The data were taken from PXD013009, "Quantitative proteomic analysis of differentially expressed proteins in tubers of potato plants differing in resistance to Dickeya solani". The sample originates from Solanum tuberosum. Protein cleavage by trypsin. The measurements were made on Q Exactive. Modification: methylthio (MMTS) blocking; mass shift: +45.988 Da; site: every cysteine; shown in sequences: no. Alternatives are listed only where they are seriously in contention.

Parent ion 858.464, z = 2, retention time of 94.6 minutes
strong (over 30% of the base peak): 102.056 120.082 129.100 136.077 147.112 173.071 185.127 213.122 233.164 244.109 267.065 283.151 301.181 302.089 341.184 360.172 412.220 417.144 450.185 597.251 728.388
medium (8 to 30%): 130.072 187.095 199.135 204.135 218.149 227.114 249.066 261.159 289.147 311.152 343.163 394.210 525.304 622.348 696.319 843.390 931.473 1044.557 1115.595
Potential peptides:
1. FLPDKAIDLVDEAAAK | 90%
Mods: none; Elemental formula: C78H126N18O25; Share of listed intensity explained: 37%; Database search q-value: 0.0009; Measured neutral mass: 1714.913 Da; Order not fixed by the main ion series: F1-L2, P3-D4, D8-A14
Labelled peaks:
E immonium	102.056
F immonium	120.082
y1+	147.112
y2+	218.149
a2+	233.164
b2+	261.159
internal PDK	341.184
internal EAAA	343.163
internal PDKA	412.220
internal PDKAI	525.304
y12++	622.348
y14++	728.388
y9+	931.473
y10+	1044.557
y11+	1115.595